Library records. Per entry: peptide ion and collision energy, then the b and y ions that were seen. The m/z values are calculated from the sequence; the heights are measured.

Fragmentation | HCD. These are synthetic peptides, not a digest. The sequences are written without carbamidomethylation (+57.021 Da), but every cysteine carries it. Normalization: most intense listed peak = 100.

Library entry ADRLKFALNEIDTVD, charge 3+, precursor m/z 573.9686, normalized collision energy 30
134.045 / 67 (y1)
233.113 / 17 (y2)
343.172 / 3 (b3)
456.257 / 6 (b4)
515.296 / 5 (b9^2)
579.817 / 43 (b10^2)
584.352 / 6 (b5)
636.359 / 23 (b11^2)
693.872 / 100 (b12^2)
731.420 / 5 (b6)
744.396 / 45 (b13^2)
802.457 / 9 (b7)
915.541 / 10 (b8)
1029.584 / 3 (b9)
1158.627 / 6 (b10)

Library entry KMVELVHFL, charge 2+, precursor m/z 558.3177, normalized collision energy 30
132.102 / 10 (y1)
260.143 / 14 (b2)
279.170 / 50 (y2)
359.211 / 14 (b3)
416.229 / 92 (y3)
419.236 / 100 (b7^2)
488.254 / 7 (b4)
492.770 / 19 (b8^2)
515.298 / 17 (y4)
601.338 / 9 (b5)
628.382 / 14 (y5)
700.406 / 66 (b6)
757.424 / 22 (y6)
837.465 / 56 (b7)
856.493 / 62 (y7)
984.534 / 3 (b8)
987.533 / 44 (y8)

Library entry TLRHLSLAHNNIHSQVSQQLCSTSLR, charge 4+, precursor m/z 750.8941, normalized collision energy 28
175.119 / 8 (y1)
354.711 / 4 (b6^2)
362.176 / 8 (y6^2)
375.235 / 7 (y3)
411.253 / 6 (b7^2)
418.718 / 5 (y7^2)
446.772 / 4 (b8^2)
476.283 / 9 (y4)
482.748 / 4 (y8^2)
503.280 / 6 (b13^3)
515.301 / 4 (b9^2)
532.290 / 7 (b14^3)
563.315 / 30 (y5)
572.323 / 3 (b10^2)
574.976 / 21 (b15^3)
607.999 / 29 (b16^3)
629.344 / 4 (b11^2)
637.010 / 16 (b17^3)
679.696 / 19 (b18^3)
685.886 / 6 (b12^2)
703.680 / 3 (y18^3)
722.382 / 42 (b19^3)
723.345 / 100 (y6)
747.372 / 30 (y13^2)
754.416 / 11 (b13^2)
760.077 / 14 (b20^3)
797.932 / 8 (b14^2)
836.429 / 49 (y7)
861.961 / 12 (b15^2)
892.536 / 4 (b8)
911.495 / 16 (b16^2)
964.488 / 23 (y8)
1019.040 / 11 (b18^2)
1083.070 / 7 (b19^2)
1092.547 / 8 (y9)
1179.579 / 12 (y10)

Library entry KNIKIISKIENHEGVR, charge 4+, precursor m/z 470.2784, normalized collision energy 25
175.119 / 6 (y1)
243.145 / 3 (b2)
299.159 / 12 (y5^2)
299.208 / 10 (b5^2)
331.209 / 37 (y3)
355.750 / 12 (b6^2)
356.180 / 19 (y6^2)
356.229 / 6 (b3)
361.196 / 1 (y9^3)
390.207 / 8 (y10^3)
399.266 / 2 (b7^2)
420.702 / 7 (y7^2)
427.902 / 17 (y11^3)
460.251 / 44 (y4)
463.313 / 12 (b8^2)
465.597 / 20 (y12^3)
473.621 / 30 (b12^3)
477.244 / 32 (y8^2)
484.324 / 14 (b4)
508.295 / 13 (y13^3)
516.635 / 33 (b13^3)
519.855 / 2 (b9^2)
541.291 / 16 (y9^2)
545.990 / 18 (y14^3)
584.004 / 100 (y15^3)
584.807 / 71 (y10^2)
597.310 / 4 (y5)
597.408 / 11 (b5)
641.349 / 30 (y11^2)
697.891 / 16 (y12^2)
709.928 / 3 (b12^2)
711.353 / 2 (y6)
761.939 / 10 (y13^2)
797.524 / 3 (b7)
840.396 / 4 (y7)
953.480 / 3 (y8)

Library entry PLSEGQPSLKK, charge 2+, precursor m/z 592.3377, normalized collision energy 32
147.113 / 17 (y1)
211.144 / 35 (b2)
275.208 / 10 (y2)
298.176 / 12 (b3)
388.292 / 3 (y3)
427.219 / 8 (b4)
475.324 / 3 (y4)
487.269 / 12 (y9^2)
543.811 / 7 (y10^2)
572.377 / 31 (y5)
612.299 / 10 (b6)
757.457 / 19 (y7)
886.499 / 13 (y8)
909.468 / 4 (b9)
973.531 / 100 (y9)
1086.615 / 24 (y10)

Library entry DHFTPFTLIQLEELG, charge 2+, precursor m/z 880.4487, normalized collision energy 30
189.123 / 29 (y2)
253.093 / 20 (b2)
318.166 / 9 (y3)
400.162 / 23 (b3)
423.693 / 6 (b7^2)
447.209 / 5 (y4)
480.235 / 42 (b8^2)
501.209 / 53 (b4)
536.777 / 76 (b9^2)
560.293 / 5 (y5)
600.806 / 24 (b10^2)
657.348 / 31 (b11^2)
688.351 / 6 (y6)
721.869 / 7 (b12^2)
745.330 / 16 (b6)
786.391 / 2 (b13^2)
846.378 / 33 (b7)
959.462 / 100 (b8)
1072.546 / 81 (b9)
1200.605 / 71 (b10)
1313.689 / 20 (b11)
1442.731 / 14 (b12)
1571.774 / 14 (b13)

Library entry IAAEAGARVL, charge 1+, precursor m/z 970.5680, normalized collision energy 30
256.166 / 11 (b3)
385.208 / 15 (b4)
456.245 / 15 (b5)
515.330 / 9 (y5)
584.304 / 11 (b7)
586.367 / 100 (y6)
740.405 / 48 (b8)
839.473 / 32 (b9)
857.484 / 80 (y9)

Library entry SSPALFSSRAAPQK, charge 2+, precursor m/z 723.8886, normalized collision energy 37
147.113 / 14 (y1)
175.071 / 8 (b2)
272.124 / 12 (b3)
275.171 / 8 (y2)
343.161 / 32 (b4)
372.224 / 47 (y3)
443.261 / 6 (y4)
456.245 / 7 (b5)
496.270 / 3 (y9^2)
514.298 / 2 (y5)
552.812 / 9 (y10^2)
588.330 / 5 (y11^2)
636.857 / 29 (y12^2)
670.399 / 6 (y6)
680.373 / 4 (y13^2)
757.432 / 13 (y7)
844.464 / 56 (y8)
933.479 / 6 (b9)
991.532 / 100 (y9)
1004.516 / 6 (b10)
1075.553 / 18 (b11)
1104.616 / 54 (y10)
1175.653 / 31 (y11)
1272.706 / 17 (y12)
1300.664 / 3 (b13)

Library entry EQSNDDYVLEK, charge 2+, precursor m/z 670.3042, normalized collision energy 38
147.113 / 61 (y1)
258.108 / 20 (b2)
276.155 / 56 (y2)
389.239 / 100 (y3)
488.308 / 39 (y4)
651.371 / 25 (y5)
766.398 / 15 (y6)
881.425 / 17 (y7)
995.468 / 8 (y8)
1082.500 / 18 (y9)
1193.496 / 2 (b10)

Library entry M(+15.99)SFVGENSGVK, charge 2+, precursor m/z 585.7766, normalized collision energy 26
147.113 / 5 (y1)
235.075 / 53 (b2)
246.181 / 1 (y2)
303.203 / 2 (y3)
345.674 / 1 (y7^2)
382.143 / 45 (b3)
390.235 / 3 (y4)
395.209 / 2 (y8^2)
468.743 / 2 (y9^2)
481.212 / 12 (b4)
504.278 / 7 (y5)
512.259 / 1 (y10^2)
538.233 / 1 (b5)
633.320 / 7 (y6)
667.276 / 1 (b6)
690.342 / 100 (y7)
781.319 / 1 (b7)
789.410 / 59 (y8)
868.351 / 1 (b8)
925.372 / 1 (b9)
936.479 / 34 (y9)
1023.511 / 10 (y10)

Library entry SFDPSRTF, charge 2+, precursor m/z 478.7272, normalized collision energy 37
166.086 / 5 (y1)
235.108 / 13 (b2)
267.134 / 2 (y2)
304.164 / 8 (y5^2)
350.135 / 3 (b3)
423.235 / 2 (y3)
510.267 / 11 (y4)
607.320 / 100 (y5)
722.347 / 15 (y6)
869.415 / 1 (y7)

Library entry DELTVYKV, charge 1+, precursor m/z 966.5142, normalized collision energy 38
245.077 / 100 (b2)
246.181 / 18 (y2)
358.161 / 28 (b3)
409.245 / 7 (y3)
459.209 / 22 (b4)